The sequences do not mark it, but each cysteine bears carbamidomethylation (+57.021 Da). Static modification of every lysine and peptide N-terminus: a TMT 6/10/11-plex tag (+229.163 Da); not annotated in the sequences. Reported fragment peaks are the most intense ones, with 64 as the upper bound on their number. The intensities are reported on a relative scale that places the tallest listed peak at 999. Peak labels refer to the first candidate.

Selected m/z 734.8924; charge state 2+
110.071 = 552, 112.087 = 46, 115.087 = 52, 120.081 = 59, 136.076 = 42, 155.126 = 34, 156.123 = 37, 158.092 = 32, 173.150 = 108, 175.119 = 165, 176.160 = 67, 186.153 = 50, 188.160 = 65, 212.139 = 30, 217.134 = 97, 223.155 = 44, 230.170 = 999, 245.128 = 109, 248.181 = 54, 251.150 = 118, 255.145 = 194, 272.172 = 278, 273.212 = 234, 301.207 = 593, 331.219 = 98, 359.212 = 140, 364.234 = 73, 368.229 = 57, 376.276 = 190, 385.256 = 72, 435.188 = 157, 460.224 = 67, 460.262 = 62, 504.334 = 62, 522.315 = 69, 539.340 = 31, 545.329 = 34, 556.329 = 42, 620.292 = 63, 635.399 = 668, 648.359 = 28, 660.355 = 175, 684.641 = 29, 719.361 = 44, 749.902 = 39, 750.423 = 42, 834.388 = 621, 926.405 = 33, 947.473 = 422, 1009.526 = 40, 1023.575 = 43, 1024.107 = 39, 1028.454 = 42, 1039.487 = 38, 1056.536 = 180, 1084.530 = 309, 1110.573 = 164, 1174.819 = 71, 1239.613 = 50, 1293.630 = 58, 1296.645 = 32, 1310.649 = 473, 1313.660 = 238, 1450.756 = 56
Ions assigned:
- 175.119: y1 +R
- 272.172: y2 +P
- 385.256: y3 +L
- 522.315: y4 +H
- 635.399: y5 +L
- 750.423: y6 +D
- 1009.526: y8 +CV
- 1110.573: y9 +T
- 359.212: b1 +E
- 460.262: b2 +T
- 620.292: b3 +C
- 719.361: b4 +V
- 834.388: b5 +D
- 947.473: b6 +L
- 1084.530: b7 +H
- 158.092: y1-NH3
- 255.145: y2-NH3
- 368.229: y3-NH3
- 331.219: a1
- 1056.536: a7
- 223.155: LH-CO internal
- 251.150: LH internal
- 364.234: LHL internal
- 110.071: Imm-H
- 112.087: Imm-R-NH3
- 230.170: intact tag
Interpretation: ETCVDLHLPR
P(correct): 0.99
PTMs: only the fixed ones
Error: -0.3 ppm
Explained intensity: 60%
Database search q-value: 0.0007
From protein: Serpin B4 (SERPINB4, P48594)
Taxon: Homo sapiens

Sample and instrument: Taxonomy: Homo sapiens. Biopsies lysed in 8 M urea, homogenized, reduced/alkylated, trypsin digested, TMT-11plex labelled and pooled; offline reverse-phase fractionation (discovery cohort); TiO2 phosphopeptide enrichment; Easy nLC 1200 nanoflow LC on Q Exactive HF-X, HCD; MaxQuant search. Recorded for this sample: material: esophageal biopsy; multiplexed: Barrett's esophagus, paired adjacent normal and non-Barrett's control biopsies. The proteins were cleaved with trypsin. Note that the instrument was Q Exactive HF-X. These are deconvoluted peaks, so an ion of higher charge, the precursor included, can appear at its 1+ m/z.